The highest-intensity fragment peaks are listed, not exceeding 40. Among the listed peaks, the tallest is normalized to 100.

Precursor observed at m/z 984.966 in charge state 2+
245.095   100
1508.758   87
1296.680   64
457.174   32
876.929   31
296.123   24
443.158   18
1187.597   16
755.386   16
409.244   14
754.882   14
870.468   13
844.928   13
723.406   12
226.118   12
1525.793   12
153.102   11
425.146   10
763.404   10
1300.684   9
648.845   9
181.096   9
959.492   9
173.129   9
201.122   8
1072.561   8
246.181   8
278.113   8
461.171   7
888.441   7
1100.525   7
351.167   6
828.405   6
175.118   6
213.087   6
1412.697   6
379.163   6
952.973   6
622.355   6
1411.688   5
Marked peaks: y2 +VK at 246.181 | y3 +Y at 409.244 | y5 +NV at 622.355 | y6 +T at 723.406 | y7 +F at 870.468 | y11 at 1296.680 | y11^2+ at 648.845 | y13 +PD at 1508.758 | y13^2+ at 754.882 | y14^2+ +M[+15.9949] at 828.405 | y15^2+ +P at 876.929 | b4 at 461.171 | y15-CH4SO^2+ at 844.928 | b3-H2O at 296.123 | b4-H2O at 443.158 | precursor-CH4SO^2+ at 952.973 | int. PD at 213.087 | int. PM[+15.9949] at 245.095 | int. PM[+15.9949]PD at 457.174 | y13^2+ M+1 at 755.386
Peptide: ESPM[+15.9949]PDPSELFTNVYVK
Reliability: 0.99
Molecular formula: C88H133N19O30S; Theoretical neutral mass: 1967.9186 Da; Observed mass: 1967.917 Da; Order taken from the database: E1-S2, P5-D6, P7-L10, N13-V14, V16-K17

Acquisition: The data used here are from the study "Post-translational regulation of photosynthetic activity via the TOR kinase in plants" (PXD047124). Organism: Nicotiana benthamiana. Proteins were proteolysed with trypsin. Measured on Q Exactive (HCD).